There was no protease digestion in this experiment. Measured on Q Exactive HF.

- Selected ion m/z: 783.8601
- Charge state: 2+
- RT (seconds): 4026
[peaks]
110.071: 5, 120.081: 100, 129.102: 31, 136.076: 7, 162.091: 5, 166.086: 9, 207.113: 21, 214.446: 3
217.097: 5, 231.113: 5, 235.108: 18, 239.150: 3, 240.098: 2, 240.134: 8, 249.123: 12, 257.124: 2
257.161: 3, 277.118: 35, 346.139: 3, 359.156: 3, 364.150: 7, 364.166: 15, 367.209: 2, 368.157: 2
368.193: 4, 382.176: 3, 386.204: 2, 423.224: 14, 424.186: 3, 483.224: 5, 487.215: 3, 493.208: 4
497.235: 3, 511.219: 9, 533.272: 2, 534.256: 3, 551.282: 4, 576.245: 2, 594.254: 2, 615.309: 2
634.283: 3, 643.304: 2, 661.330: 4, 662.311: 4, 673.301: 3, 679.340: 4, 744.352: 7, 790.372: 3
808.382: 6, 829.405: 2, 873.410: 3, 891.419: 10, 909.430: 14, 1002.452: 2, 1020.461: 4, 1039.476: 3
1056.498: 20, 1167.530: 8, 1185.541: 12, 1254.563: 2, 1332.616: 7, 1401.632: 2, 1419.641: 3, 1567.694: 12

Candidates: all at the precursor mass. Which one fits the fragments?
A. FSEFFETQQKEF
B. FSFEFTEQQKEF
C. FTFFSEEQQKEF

Answer: B, FSFEFTEQQKEF.

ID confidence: 99%
Assignments: {"120.081": "imm(F)", "166.086": "y1", "207.113": "a2", "217.097": "b2-H2O", "231.113": "internal FT-H2O", "235.108": "b2", "249.123": "internal FT", "257.124": "internal QQ", "257.161": "internal QK", "277.118": "y2-H2O", "346.139": "internal SFE-H2O", "359.156": "internal TEQ", "364.150": "internal SFE", "364.166": "b3-H2O", "368.193": "internal QKE-H2O", "382.176": "b3", "386.204": "internal QKE", "423.224": "y3", "424.186": "internal FEF", "483.224": "a4", "487.215": "internal TEQQ", "493.208": "b4-H2O", "511.219": "b4", "533.272": "y4-H2O", "534.256": "y4-NH3", "551.282": "y4", "661.330": "y5-H2O", "662.311": "y5-NH3", "679.340": "y5", "790.372": "y6-H2O", "808.382": "y6", "891.419": "y7-H2O", "909.430": "y7", "1039.476": "y8-NH3", "1056.498": "y8", "1167.530": "y9-H2O", "1185.541": "y9", "1332.616": "y10", "1401.632": "b11", "1419.641": "y11"}